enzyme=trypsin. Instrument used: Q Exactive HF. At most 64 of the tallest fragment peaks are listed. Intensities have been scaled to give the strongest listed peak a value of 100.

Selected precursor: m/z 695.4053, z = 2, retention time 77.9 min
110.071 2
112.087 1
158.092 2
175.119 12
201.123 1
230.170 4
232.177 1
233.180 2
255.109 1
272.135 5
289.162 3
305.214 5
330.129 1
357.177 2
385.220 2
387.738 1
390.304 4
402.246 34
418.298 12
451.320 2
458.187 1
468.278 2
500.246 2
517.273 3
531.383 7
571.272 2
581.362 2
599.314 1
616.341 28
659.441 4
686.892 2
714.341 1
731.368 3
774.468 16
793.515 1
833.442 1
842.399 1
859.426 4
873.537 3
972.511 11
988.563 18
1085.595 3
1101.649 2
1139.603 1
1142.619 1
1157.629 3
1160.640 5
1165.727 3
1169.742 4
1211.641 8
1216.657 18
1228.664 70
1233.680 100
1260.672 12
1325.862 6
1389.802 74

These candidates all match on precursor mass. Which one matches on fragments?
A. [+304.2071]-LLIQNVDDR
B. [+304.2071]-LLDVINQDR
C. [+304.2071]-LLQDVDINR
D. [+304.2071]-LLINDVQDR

C fits best. Matched b and y ions: 5 for A, 5 for B, 15 for C and 7 for D.

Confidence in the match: high
Assigned peaks:
y1: 175.119
y2: 289.162
y3: 402.246
y4: 517.273
y5: 616.341
y6: 731.368
y7: 859.426
y8: 972.511
b1: 418.298
b2: 531.383
b3: 659.441
b4: 774.468
b5: 873.537
b6: 988.563
b7: 1101.649
y1-NH3: 158.092
y2-NH3: 272.135
y3-NH3: 385.220
y4-NH3: 500.246
y5-NH3: 599.314
y6-NH3: 714.341
y7-NH3: 842.399
a1: 390.304
precursor-NH3(2+): 686.892
precursor: 1389.802
internal DVD: 330.129
internal LQD: 357.177
internal QDVD: 458.187
immonium R-NH3: 112.087
whole tag: 305.214